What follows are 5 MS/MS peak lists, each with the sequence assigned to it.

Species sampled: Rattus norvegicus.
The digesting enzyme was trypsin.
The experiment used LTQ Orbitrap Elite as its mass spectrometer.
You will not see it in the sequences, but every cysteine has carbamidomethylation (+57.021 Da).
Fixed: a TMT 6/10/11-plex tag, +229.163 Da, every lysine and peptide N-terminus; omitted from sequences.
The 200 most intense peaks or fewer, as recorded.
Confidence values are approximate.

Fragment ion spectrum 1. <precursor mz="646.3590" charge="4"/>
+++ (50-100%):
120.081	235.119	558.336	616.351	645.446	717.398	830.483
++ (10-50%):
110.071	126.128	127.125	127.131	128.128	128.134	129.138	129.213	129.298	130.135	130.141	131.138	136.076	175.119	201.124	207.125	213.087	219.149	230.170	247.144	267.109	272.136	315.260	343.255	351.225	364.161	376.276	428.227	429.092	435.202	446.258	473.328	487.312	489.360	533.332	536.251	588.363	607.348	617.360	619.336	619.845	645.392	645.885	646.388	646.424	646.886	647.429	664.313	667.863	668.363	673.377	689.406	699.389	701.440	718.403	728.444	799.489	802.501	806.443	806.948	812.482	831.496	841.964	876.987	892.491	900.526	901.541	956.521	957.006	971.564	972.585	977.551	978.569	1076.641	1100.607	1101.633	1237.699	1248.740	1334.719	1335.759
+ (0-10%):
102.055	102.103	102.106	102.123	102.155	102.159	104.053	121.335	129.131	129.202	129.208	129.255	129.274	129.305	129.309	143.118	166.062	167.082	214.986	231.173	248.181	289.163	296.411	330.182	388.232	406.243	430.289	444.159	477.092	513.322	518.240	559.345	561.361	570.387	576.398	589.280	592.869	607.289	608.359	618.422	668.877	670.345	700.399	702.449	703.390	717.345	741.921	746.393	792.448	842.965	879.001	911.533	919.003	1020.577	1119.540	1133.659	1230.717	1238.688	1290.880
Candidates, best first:
- ISGETIFVTAPHEATAGIIGVNR (99%)
Calculated monoisotopic mass: 2581.4067 Da
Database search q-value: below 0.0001
Fragment annotation: imm. E = 102.055 | imm. H = 110.071 | imm. F = 120.081 | reporter = 126.128 | reporter = 127.125 | reporter = 127.131 | reporter = 128.128 | reporter = 128.134 | reporter = 129.131 | reporter = 129.138 | reporter = 130.135 | reporter = 130.141 | reporter = 131.138 | y1 = 175.119 | VT internal = 201.124 | PH-CO internal = 207.125 | FV-CO internal = 219.149 | intact tag = 230.170 | intact tag 13C = 231.173 | PH internal = 235.119 | FV internal = 247.144 | HE internal = 267.109 | y2-NH3 = 272.136 | y2 = 289.163 | a1 = 315.260 | b1 = 343.255 | PHE internal = 364.161 | y3 = 388.232 | y4-NH3 = 428.227 | b2 = 430.289 | APHE internal = 435.202 | b3 = 487.312 | PHEAT internal = 536.251 | y5 = 558.336 | PHEATA internal = 607.289 | b4 = 616.351 | b4 13C = 617.360 | y12++ = 619.336 | y13++ = 667.863 | y13++ 13C = 668.363 | a5 = 689.406 | y14++ = 703.390 | b5 = 717.398 | b5 13C = 718.403 | y7 = 728.444 | b12++ = 741.921 | y8 = 799.489 | b13++ = 806.443 | b13++ 13C = 806.948 | b6-H2O = 812.482 | b6 = 830.483 | b14++ = 841.964 | y17++ = 876.987 | y9 = 900.526 | b16-H2O++ = 919.003 | y10 = 971.564 | b7 = 977.551 | y11 = 1100.607 | y13 = 1334.719

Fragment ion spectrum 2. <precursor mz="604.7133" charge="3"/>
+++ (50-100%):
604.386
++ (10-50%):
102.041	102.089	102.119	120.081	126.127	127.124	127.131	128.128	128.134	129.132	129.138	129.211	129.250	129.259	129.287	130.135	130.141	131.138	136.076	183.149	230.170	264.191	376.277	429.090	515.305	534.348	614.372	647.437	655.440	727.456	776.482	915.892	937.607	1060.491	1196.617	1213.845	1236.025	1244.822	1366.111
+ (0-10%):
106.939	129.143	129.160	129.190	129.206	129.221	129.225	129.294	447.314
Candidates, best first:
- DGLVIPLVELSAK (99%)
Calculated monoisotopic mass: 1811.1174 Da
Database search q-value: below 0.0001
Fragment annotation: reporter = 126.127 | reporter = 127.124 | reporter = 127.131 | reporter = 128.128 | reporter = 128.134 | reporter = 129.132 | reporter = 129.138 | reporter = 129.143 | reporter = 130.135 | reporter = 130.141 | reporter = 131.138 | intact tag = 230.170 | y1 = 376.277 | y2 = 447.314 | b3 = 515.305 | y3 = 534.348 | b4 = 614.372 | y4 = 647.437 | b5 = 727.456 | y5 = 776.482 | b7 = 937.607

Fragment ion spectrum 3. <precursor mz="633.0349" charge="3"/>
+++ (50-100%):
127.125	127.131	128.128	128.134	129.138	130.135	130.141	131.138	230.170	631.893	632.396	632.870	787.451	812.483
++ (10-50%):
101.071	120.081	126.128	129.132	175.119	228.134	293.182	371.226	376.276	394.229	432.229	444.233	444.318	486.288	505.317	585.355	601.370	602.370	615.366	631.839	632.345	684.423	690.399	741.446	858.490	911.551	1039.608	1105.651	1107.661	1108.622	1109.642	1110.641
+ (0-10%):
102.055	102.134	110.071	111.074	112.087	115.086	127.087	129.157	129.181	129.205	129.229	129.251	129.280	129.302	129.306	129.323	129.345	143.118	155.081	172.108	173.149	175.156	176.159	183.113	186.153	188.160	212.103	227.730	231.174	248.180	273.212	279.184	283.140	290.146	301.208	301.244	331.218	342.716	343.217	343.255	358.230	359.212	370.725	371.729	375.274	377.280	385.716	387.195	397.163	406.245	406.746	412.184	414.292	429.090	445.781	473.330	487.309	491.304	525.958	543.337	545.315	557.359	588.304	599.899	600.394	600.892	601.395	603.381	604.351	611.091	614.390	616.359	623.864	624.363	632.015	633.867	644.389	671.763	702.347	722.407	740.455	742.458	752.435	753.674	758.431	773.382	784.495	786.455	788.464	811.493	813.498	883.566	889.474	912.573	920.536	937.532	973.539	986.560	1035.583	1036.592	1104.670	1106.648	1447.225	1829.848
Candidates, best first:
- QQVVGAVQAPGQEK (99%)
Calculated monoisotopic mass: 1896.0835 Da
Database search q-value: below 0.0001
Fragment annotation: imm. Q = 101.071 | imm. E = 102.055 | reporter = 126.128 | PG-CO internal = 127.087 | reporter = 127.125 | reporter = 127.131 | reporter = 128.128 | reporter = 128.134 | reporter = 129.132 | reporter = 129.138 | reporter = 130.135 | reporter = 130.141 | reporter = 131.138 | PG internal = 155.081 | QV internal = 228.134 | intact tag = 230.170 | intact tag 13C = 231.174 | PGQ internal = 283.140 | b1 = 358.230 | y1 = 376.276 | y1 13C = 377.280 | y5-NH3++ = 385.716 | y5++ = 394.229 | PGQE internal = 412.184 | b2 = 486.288 | y2-H2O = 487.309 | y2 = 505.317 | a3 = 557.359 | b3 = 585.355 | y3-H2O = 615.366 | b4 = 684.423 | y4 = 690.399 | b5 = 741.446 | y5 = 787.451 | b6 = 812.483 | y6 = 858.490 | b7 = 911.551 | b8 = 1039.608 | b9 = 1110.641

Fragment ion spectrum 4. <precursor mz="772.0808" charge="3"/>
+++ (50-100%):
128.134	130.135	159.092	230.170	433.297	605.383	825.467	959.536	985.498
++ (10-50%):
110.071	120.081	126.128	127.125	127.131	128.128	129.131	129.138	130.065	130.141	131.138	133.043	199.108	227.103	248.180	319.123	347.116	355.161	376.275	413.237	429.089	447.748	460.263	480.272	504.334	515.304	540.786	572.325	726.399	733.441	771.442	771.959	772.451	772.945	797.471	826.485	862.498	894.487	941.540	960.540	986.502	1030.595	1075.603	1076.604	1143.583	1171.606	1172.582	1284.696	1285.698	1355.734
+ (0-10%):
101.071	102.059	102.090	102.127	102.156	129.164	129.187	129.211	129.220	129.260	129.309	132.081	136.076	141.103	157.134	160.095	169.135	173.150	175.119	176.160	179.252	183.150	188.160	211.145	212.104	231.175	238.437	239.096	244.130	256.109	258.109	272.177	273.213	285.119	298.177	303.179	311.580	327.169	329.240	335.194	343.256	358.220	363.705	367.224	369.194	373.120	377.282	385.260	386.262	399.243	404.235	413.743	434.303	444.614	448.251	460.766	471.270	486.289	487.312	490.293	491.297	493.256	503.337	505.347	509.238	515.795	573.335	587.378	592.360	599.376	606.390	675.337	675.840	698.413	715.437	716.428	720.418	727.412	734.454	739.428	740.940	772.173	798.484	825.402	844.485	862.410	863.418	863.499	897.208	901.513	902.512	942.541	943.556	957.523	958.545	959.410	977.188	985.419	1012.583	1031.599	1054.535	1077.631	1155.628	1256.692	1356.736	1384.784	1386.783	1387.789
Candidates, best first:
- VGEGPGVCWLAPEQTAGK (99%)
Calculated monoisotopic mass: 2313.2193 Da
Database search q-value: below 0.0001
Fragment annotation: imm. Q = 101.071 | reporter = 126.128 | reporter = 127.125 | reporter = 127.131 | reporter = 128.128 | reporter = 128.134 | reporter = 129.131 | reporter = 129.138 | reporter = 130.135 | reporter = 130.141 | reporter = 131.138 | imm. C(cam) = 133.043 | imm. W = 159.092 | imm. W 13C = 160.095 | PE-CO internal = 199.108 | GPG internal = 212.104 | PE internal = 227.103 | intact tag = 230.170 | intact tag 13C = 231.175 | EQ internal = 258.109 | CW-CO internal = 319.123 | b1 = 329.240 | CW internal = 347.116 | PEQ internal = 355.161 | y5-H2O++ = 358.220 | y5++ = 367.224 | y1 = 376.275 | y1 13C = 377.282 | b2 = 386.262 | y2 = 433.297 | y2 13C = 434.303 | y7-H2O++ = 471.270 | y7++ = 480.272 | a3 = 487.312 | y3 = 504.334 | b3 = 515.304 | y8++ = 515.795 | b4 = 572.325 | y4-H2O = 587.378 | y4 = 605.383 | y4 13C = 606.390 | y5-H2O = 715.437 | b6 = 726.399 | y5 = 733.441 | a7 = 797.471 | b7 = 825.467 | y7 = 959.536 | y7 13C = 960.540 | b8 = 985.498 | b8 13C = 986.502

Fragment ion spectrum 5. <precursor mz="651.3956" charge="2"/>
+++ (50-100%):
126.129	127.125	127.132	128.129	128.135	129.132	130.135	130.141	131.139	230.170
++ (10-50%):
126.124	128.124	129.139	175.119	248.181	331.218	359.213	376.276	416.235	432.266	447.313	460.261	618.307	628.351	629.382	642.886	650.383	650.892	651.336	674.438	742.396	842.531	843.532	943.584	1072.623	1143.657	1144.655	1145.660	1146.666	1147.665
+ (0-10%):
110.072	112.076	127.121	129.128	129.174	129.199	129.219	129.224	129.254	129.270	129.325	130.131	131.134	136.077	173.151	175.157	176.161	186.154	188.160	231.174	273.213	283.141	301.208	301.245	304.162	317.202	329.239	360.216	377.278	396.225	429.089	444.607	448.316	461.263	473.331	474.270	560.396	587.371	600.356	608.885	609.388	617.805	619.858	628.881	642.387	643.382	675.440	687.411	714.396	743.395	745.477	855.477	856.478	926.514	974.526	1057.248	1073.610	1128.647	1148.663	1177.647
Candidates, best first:
- ETPANLAK (99%)
Calculated monoisotopic mass: 1300.7756 Da
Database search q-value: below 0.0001
Fragment annotation: reporter = 126.124 | reporter = 126.129 | reporter = 127.121 | reporter = 127.125 | reporter = 127.132 | reporter = 128.124 | reporter = 128.129 | reporter = 128.135 | reporter = 129.128 | reporter = 129.132 | reporter = 129.139 | reporter = 130.131 | reporter = 130.135 | reporter = 130.141 | reporter = 131.134 | reporter = 131.139 | intact tag = 230.170 | intact tag 13C = 231.174 | PAN internal = 283.141 | a1 = 331.218 | b1 = 359.213 | b1 13C = 360.216 | y1 = 376.276 | y1 13C = 377.278 | PANL internal = 396.225 | a2 = 432.266 | y2 = 447.313 | y2 13C = 448.316 | b2 = 460.261 | b2 13C = 461.263 | y3 = 560.396 | a4 = 600.356 | b4 = 628.351 | precursor-H2O++ = 642.387 | precursor-NH3++ = 642.886 | precursor-NH3++ 13C = 643.382 | y4 = 674.438 | y4 13C = 675.440 | a5 = 714.396 | b5 = 742.396 | b5 13C = 743.395 | y5 = 745.477 | y6 = 842.531 | y6 13C = 843.532 | b6 = 855.477 | b6 13C = 856.478 | b7 = 926.514 | y7 = 943.584